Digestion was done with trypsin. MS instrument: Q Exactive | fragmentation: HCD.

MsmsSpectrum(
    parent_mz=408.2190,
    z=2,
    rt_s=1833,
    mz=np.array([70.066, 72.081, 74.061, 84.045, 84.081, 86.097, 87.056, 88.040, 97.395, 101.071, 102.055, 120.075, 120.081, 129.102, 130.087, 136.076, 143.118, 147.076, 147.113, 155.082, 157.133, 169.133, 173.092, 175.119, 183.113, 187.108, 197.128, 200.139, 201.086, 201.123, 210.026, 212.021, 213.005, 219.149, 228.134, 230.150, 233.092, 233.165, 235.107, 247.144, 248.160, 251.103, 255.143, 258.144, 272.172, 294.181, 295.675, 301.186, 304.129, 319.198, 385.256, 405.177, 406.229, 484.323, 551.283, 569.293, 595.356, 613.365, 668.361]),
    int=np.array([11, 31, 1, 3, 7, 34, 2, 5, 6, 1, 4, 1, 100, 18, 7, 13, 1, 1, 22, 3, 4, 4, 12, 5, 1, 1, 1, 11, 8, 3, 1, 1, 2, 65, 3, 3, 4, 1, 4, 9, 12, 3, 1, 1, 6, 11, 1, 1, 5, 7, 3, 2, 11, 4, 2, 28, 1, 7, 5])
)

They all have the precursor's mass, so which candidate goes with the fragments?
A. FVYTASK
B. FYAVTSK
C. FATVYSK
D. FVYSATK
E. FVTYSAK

Candidate D, FVYSATK. Tally of matched b and y ions: 5 for A, 2 for B, 2 for C, 7 for D and 4 for E.

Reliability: 99%
What each peak is: [(147.113, "y(1)"), (248.160, "y(2)"), (319.198, "y(3)"), (406.229, "y(4)"), (569.293, "y(5)"), (668.361, "y(6)"), (247.144, "b(2)"), (129.102, "y(1)-18"), (130.087, "y(1)-17"), (230.150, "y(2)-18"), (301.186, "y(3)-18"), (551.283, "y(5)-18"), (219.149, "a(2)"), (155.082, "internal AT-18"), (173.092, "internal AT"), (233.092, "internal YS-18"), (251.103, "internal YS"), (72.081, "imm. V"), (74.061, "imm. T"), (84.081, "imm. K-17"), (120.081, "imm. F"), (136.076, "imm. Y")]